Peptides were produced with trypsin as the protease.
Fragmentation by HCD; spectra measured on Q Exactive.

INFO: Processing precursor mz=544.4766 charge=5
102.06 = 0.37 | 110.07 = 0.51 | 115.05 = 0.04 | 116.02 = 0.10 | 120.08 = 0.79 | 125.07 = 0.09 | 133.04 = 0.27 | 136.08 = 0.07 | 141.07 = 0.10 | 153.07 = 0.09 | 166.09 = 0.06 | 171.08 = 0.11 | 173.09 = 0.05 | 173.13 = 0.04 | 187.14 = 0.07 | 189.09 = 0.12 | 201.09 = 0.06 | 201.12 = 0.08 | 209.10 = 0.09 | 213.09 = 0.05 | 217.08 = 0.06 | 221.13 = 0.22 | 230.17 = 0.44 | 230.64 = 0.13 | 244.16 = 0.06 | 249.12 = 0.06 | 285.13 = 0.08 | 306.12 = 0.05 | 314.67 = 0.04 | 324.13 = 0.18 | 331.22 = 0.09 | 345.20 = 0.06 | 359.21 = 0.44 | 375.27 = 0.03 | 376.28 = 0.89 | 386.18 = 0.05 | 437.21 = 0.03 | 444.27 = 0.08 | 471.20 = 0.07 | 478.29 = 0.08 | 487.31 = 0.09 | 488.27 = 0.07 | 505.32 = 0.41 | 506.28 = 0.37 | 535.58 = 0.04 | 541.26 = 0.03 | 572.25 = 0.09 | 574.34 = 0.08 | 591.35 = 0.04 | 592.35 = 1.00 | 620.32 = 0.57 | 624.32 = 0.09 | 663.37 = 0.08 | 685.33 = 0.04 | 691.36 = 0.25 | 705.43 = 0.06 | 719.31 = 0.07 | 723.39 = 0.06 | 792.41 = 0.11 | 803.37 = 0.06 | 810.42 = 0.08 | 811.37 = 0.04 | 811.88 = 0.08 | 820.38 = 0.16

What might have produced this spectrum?
- (tmt)-EFNAETFTFHADIC(cam)TLSEK(tmt)	secure, 99%

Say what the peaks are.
[(592.35, "y3"), (376.28, "y1"), (120.08, "immonium F"), (620.32, "b3"), (110.07, "immonium H"), (359.21, "b1"), (230.17, "tag ion"), (505.32, "y2"), (102.06, "immonium E"), (506.28, "b2"), (133.04, "immonium C(cam)"), (691.36, "b4"), (221.13, "int TF-CO"), (324.13, "int HAD"), (820.38, "b12++"), (189.09, "int SE-CO"), (331.22, "a1"), (209.10, "int HA"), (487.31, "y2-H2O"), (663.37, "a4"), (811.88, "b12-NH3++"), (478.29, "a2"), (285.13, "int FH"), (201.12, "int LS"), (574.34, "y3-H2O"), (488.27, "b2-H2O"), (471.20, "int FHAD"), (217.08, "int SE"), (244.16, "y2-H2O++"), (705.43, "y4"), (201.09, "int AE"), (249.12, "int TF"), (803.37, "b5-NH3"), (386.18, "int TFH"), (173.09, "int AE-CO"), (173.13, "int LS-CO"), (437.21, "int HADI")]

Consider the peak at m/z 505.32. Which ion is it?
m/z 505.32 is y2: the last 2 residues (EK), charge 1+.

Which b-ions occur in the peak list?
b1, b2, b3, b4 and b12.